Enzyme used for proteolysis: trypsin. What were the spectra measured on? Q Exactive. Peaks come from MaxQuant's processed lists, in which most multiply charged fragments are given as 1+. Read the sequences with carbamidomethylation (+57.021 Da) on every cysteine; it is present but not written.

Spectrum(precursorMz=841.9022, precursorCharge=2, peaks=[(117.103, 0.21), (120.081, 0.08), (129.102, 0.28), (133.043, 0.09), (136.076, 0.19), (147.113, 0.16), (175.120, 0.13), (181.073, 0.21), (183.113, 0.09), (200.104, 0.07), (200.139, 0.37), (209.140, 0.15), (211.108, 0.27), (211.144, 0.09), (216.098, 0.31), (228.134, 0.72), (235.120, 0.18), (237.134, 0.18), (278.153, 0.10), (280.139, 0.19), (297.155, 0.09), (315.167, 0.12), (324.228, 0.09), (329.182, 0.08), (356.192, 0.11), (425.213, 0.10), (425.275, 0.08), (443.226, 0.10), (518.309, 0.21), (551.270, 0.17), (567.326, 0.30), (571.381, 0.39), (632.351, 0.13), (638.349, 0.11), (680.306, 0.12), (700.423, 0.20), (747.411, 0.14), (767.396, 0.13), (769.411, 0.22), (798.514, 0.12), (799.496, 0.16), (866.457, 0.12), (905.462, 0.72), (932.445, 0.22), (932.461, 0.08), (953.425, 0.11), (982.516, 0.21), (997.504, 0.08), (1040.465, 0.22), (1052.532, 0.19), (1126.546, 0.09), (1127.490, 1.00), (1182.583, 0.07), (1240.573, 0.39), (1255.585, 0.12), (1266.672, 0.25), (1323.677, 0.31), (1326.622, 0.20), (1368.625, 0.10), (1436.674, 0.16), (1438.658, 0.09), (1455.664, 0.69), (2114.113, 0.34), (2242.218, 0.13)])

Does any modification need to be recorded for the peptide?
Negative.

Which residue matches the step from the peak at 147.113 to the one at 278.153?
gap=131.040; residue=methionine (M); residue mass=131.040

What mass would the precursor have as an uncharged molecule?
Neutral mass = 2 × (m/z − 1.00728) = 1681.790 Da.

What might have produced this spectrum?
VQSQISSCIECLMK (99%)

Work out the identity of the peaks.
[(147.113, "y1"), (278.153, "y2"), (551.270, "y4"), (680.306, "y5"), (953.425, "y7"), (1040.465, "y8"), (1127.490, "y9"), (1240.573, "y10"), (1368.625, "y11"), (1455.664, "y12"), (228.134, "b2"), (315.167, "b3"), (443.226, "b4"), (129.102, "y1-H2O"), (1438.658, "y12-NH3"), (211.108, "b2-NH3"), (297.155, "b3-H2O"), (425.213, "b4-H2O"), (200.139, "a2"), (329.182, "internal-SQI"), (133.043, "imm C(cam)")]